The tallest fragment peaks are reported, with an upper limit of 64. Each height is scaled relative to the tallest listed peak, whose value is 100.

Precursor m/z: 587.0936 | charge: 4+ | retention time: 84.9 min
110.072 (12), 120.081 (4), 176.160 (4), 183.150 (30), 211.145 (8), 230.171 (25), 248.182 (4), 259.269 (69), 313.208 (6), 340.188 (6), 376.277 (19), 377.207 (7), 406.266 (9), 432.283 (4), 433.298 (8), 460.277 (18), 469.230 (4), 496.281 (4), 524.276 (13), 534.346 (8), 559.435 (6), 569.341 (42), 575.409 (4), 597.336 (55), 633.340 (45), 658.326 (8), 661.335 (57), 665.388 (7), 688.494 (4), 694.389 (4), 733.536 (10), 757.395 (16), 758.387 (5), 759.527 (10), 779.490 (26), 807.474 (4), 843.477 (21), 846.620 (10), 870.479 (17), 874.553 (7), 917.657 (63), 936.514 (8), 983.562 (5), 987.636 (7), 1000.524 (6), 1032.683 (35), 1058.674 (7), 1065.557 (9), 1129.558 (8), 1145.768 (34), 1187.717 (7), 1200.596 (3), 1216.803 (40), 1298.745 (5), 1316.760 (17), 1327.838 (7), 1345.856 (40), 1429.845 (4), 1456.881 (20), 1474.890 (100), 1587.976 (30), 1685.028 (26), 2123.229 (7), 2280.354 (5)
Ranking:
1) (+229.16)-M(+15.99)FHPIEEALDALK(+229.16)K(+229.16), almost certain
Mods: a TMT 6/10/11-plex tag on the N-terminus, oxidation on M1, a TMT 6/10/11-plex tag on K13 and a TMT 6/10/11-plex tag on K14 | Molecular formula: C99[13C]12H180N21[15N]3O28S | Precursor mass error: +0.8 ppm | Intensity explained: 69% | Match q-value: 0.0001 | Protein: Riboflavin biosynthesis protein RibBA (ribBA, P17620) | Taxon: Bacillus subtilis | Order taken from the database: none
Peak annotations:
- y9, 1474.890
- y4, 917.657
- b3, 661.335
- b3-64, 597.336
- a3, 633.340
- y8, 1345.856
- y7, 1216.803
- y5, 1032.683
- y6, 1145.768
- y10, 1587.976
- int(PI-28), 183.150
- y11, 1685.028
- cleaved tag, 230.171
- y9-18, 1456.881
- y1, 376.277
- b2-64, 460.277
- b2, 524.276
- immonium H, 110.072
- y3, 846.620
- y2, 733.536
- b7-64, 1065.557
- b6-64, 936.514
- b7, 1129.558
- int(PI), 211.145
- y8-18, 1327.838
- b1, 377.207
- b6, 1000.524
- int(PIE), 340.188
- b4, 758.387
- b5-64, 807.474
- immonium F, 120.081
- int(PIEE), 469.230
- a2, 496.281
- b4-64, 694.389
- b8, 1200.596
Probably mixed in: (+229.16)-TDPDVIILMTGK(+229.16) (3+), giving y2 433.298, y3 534.346, b4 658.326, y4 665.388, b5 757.395, b6 870.479, b7 983.562

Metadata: Origin (species): Bacillus subtilis PY79. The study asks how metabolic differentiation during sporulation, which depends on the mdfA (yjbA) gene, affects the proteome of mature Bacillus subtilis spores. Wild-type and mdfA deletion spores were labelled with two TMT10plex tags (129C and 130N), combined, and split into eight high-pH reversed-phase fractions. The sample: strain: PY79; material: mature spores; extract: high pH reversed-phase peptide fraction; fraction: 5. Proteolysis was carried out with trypsin. Acquired on Orbitrap Fusion.